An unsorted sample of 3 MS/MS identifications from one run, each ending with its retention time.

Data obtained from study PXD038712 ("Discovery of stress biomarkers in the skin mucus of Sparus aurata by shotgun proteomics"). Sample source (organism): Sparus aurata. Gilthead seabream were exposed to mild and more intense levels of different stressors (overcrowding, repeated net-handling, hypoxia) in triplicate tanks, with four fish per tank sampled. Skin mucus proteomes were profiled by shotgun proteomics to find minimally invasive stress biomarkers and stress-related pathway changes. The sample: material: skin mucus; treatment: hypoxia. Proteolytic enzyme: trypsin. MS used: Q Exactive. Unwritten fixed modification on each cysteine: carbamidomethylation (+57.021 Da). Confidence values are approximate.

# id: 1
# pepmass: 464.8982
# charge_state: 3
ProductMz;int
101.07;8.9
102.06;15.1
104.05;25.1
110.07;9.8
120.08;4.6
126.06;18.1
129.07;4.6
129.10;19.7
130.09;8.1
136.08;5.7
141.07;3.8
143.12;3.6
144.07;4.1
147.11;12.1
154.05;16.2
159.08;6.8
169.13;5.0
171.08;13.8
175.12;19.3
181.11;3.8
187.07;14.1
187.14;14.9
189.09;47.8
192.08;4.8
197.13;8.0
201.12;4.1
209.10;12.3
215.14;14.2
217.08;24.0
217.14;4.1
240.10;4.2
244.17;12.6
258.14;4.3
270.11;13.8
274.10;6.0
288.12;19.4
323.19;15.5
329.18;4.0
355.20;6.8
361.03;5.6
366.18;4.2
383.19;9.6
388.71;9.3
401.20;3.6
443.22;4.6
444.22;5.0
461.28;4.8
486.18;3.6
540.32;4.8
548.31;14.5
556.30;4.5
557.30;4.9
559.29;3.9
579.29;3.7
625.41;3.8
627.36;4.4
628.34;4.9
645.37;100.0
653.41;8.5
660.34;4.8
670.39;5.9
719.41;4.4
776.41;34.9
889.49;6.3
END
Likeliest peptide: SEGETIMPSTGKR
Posterior probability: 99%
Interpreted peaks:
175.12 y1
461.28 y4
548.31 y5
645.37 y6
323.19 y6²⁺
776.41 y7
388.71 y7²⁺
889.49 y8
217.08 b2
274.10 b3
627.36 y6-H2O
628.34 y6-NH3
486.18 b5-H2O
189.09 a2
141.07 TG-H2O internal
159.08 TG internal
187.07 EG internal
187.14 TI-CO internal
197.13 TI-H2O internal
215.14 TI internal
270.11 GET-H2O internal
288.12 GET internal
401.20 GETI internal
102.06 imm(E)
104.05 imm(M)
RT: 22.2 min

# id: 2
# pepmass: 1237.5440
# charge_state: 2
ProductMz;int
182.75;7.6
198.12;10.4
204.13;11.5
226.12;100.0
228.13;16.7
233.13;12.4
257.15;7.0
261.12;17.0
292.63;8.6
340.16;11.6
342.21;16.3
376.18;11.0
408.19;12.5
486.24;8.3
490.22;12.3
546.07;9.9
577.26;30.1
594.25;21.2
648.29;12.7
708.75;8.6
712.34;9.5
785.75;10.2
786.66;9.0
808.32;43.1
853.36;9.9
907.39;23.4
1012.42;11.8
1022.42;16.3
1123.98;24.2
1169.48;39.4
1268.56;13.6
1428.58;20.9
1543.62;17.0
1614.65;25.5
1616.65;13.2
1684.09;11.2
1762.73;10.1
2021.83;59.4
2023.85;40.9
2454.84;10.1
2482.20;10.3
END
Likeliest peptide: LNPQPYFADCVFDVCASNGDGK
Posterior probability: 99%
Interpreted peaks:
204.13 y2
376.18 y4
490.22 y5
577.26 y6
648.29 y7
808.32 y8
907.39 y9
1022.42 y10
1169.48 y11
1268.56 y12
1428.58 y13
1543.62 y14
1614.65 y15
2021.83 y18
1123.98 y20²⁺
228.13 b2
198.12 PQ-CO internal
226.12 PQ internal
233.13 PY-CO internal
261.12 PY internal
340.16 NPQ internal
408.19 PYF internal
594.25 PYFAD internal
RT: 119.7 min

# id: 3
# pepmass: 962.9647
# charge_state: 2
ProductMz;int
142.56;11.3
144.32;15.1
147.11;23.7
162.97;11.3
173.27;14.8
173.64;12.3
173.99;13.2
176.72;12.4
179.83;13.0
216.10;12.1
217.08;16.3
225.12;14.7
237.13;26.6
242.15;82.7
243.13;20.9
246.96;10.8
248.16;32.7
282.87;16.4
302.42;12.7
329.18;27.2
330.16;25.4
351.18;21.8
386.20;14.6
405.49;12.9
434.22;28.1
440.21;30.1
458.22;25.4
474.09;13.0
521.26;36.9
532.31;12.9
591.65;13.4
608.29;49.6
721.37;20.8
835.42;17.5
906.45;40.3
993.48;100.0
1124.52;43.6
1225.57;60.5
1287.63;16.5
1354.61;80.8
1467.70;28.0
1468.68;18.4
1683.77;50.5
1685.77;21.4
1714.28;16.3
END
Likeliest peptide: LQSEIETMSANLSSADTK
Posterior probability: 99%
Interpreted peaks:
147.11 y1
248.16 y2
434.22 y4
521.26 y5
608.29 y6
721.37 y7
835.42 y8
906.45 y9
993.48 y10
1124.52 y11
1225.57 y12
1354.61 y13
1467.70 y14
1683.77 y16
242.15 b2
329.18 b3
458.22 b4
225.12 b2-NH3
440.21 b4-H2O
216.10 QS internal
217.08 SE internal
243.13 EI internal
330.16 SEI internal
386.20 SANL internal
RT: 81.0 min